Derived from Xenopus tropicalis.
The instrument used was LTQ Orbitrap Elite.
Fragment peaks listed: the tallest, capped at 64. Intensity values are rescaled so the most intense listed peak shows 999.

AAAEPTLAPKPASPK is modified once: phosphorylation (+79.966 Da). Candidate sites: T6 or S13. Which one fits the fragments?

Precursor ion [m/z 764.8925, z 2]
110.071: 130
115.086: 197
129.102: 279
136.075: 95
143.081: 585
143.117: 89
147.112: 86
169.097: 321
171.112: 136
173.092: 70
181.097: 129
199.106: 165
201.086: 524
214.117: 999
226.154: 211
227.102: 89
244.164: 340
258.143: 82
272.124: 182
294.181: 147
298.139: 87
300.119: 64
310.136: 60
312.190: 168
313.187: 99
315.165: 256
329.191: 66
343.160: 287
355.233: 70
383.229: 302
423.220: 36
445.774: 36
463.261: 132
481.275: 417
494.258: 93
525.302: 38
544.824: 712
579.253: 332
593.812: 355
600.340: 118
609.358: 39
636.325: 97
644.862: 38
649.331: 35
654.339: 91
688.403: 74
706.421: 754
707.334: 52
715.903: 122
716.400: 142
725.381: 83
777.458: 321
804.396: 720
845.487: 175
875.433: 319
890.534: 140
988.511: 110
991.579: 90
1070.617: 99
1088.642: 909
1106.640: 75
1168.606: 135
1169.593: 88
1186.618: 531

Modification site S13, peptide AAAEPTLAPKPAS(ph)PK. A fit to y5+ at 579.253, y8+ at 875.433 and y9+ at 988.511 is obtained with S13 and not with T6.

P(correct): 99%
Identified fragments: 115.086 is a2+, 129.102 is y1-H2O+, 143.081 is b2+, 147.112 is y1+, 169.097 is internal AP, 171.112 is internal PT-CO, 173.092 is internal AE-CO, 181.097 is internal PT-H2O, 199.106 is internal PT, 201.086 is internal AE, 214.117 is b3+, 226.154 is y2-H2O+, 227.102 is internal EP, 244.164 is y2+, 272.124 is internal AAE, 294.181 is internal PTL-H2O, 298.139 is internal AEP, 312.190 is internal PTL, 313.187 is y3-H3PO4+, 315.165 is a4+, 343.160 is b4+, 383.229 is internal PTLA, 445.774 is y9-H3PO4++, 481.275 is y5-H3PO4+, 544.824 is y11-H3PO4++, 579.253 is y5+, 593.812 is y11++, 636.325 is b7-H2O+, 644.862 is y13-H3PO4++, 649.331 is y12-H2O++, 654.339 is b7+, 706.421 is y7-H3PO4+, 715.903 is precursor-H3PO4++, 716.400 is precursor-H3PO4++ isotope, 725.381 is b8+, 777.458 is y8-H3PO4+, 804.396 is y7+, 875.433 is y8+, 890.534 is y9-H3PO4+, 988.511 is y9+, 991.579 is y10-H3PO4+, 1088.642 is y11-H3PO4+, 1168.606 is y11-H2O+, 1169.593 is y11-NH3+, 1186.618 is y11+